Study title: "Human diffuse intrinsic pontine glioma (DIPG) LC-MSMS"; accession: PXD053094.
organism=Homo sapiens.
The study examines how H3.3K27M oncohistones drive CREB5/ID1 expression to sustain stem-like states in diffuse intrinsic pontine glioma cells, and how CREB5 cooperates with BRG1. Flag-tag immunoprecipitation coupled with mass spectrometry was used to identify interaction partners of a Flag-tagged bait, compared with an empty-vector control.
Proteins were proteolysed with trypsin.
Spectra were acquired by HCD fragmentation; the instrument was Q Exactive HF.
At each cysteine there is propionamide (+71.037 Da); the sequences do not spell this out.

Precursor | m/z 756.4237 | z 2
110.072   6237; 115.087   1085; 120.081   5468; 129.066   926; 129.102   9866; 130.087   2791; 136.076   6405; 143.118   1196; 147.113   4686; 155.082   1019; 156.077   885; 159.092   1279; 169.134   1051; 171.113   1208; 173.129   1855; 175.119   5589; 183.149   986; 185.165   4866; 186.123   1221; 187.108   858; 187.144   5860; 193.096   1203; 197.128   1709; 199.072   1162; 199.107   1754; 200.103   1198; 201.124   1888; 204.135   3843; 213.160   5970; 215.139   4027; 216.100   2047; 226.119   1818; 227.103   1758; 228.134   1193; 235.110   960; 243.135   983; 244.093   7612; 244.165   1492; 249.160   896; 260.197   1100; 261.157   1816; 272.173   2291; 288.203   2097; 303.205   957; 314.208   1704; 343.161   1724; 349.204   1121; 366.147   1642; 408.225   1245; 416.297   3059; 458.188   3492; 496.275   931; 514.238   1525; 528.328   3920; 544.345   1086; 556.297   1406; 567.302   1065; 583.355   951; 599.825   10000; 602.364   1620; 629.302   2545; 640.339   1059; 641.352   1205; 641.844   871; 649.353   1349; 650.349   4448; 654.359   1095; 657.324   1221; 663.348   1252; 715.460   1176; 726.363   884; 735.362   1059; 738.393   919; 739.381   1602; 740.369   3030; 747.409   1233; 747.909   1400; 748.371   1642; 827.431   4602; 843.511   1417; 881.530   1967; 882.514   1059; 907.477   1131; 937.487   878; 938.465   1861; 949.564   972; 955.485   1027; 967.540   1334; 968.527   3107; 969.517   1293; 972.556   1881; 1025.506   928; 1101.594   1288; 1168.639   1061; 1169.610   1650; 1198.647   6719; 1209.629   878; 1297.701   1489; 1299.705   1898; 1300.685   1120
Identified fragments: 147.11 = y1; 204.14 = y2; 303.21 = y3; 544.35 = y6; 881.53 = y9; 1168.64 = y11; 1297.70 = y12; 649.35 = y12++; 215.14 = b2; 1025.51 = b9; 1209.63 = b11; 129.10 = y1-H2O; 130.09 = y1-NH3; 186.12 = y2-H2O; 187.11 = y2-NH3; 640.34 = y12-H2O++; 197.13 = b2-H2O; 187.14 = a2; 747.41 = prec-H2O++; 747.91 = prec-NH3++; 110.07 = immonium H
Candidates:
1. TIECISHIGLAVGK 0.90
PTMs: only the fixed ones; Calculated mass: 1510.8177 Da; Bonds covered: 8 of 13; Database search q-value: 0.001; Precursor neutral mass: 1510.833 Da; Residues the ladder does not order: T1-I2, C4-I5, S6-I8, L10-A11
Probably mixed in: VLTPEEQLADKLR/2 at m/z 756.43, with 175.12 = y1; 213.16 = b2; 288.20 = y2; 314.21 = b3; 416.30 = y3; 602.36 = y5; 843.51 = y7; 1101.59 = y9; 1198.65 = y10